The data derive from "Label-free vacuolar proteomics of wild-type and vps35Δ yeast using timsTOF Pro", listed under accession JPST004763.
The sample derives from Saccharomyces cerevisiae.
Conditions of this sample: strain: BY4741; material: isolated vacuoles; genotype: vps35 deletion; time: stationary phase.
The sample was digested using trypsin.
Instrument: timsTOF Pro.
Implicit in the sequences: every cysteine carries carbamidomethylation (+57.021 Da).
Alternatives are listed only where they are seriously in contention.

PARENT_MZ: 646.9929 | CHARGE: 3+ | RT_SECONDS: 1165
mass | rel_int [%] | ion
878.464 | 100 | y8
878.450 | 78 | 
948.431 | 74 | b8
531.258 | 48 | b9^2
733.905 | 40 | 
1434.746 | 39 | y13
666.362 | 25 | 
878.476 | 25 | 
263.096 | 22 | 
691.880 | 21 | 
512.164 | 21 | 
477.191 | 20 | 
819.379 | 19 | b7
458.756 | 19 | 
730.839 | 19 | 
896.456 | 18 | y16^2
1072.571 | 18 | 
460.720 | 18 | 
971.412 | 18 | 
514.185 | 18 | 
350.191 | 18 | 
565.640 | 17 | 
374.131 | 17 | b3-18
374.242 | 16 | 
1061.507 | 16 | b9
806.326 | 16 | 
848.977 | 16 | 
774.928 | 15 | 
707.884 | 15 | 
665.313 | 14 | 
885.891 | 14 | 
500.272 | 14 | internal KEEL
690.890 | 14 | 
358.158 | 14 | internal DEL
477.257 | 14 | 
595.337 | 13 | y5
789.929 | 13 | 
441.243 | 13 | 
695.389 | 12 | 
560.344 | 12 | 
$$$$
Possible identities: {"FDELGKEELPDASLFTK": "very likely"}
Modifications: none
Precursor mass error: -2.8 ppm
Bonds covered: 6 of 16
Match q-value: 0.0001
Source protein: Nucleus-vacuole junction protein 2 (NVJ2, Q06833)
Protein's organism: Saccharomyces cerevisiae
Measured neutral mass: 1937.957 Da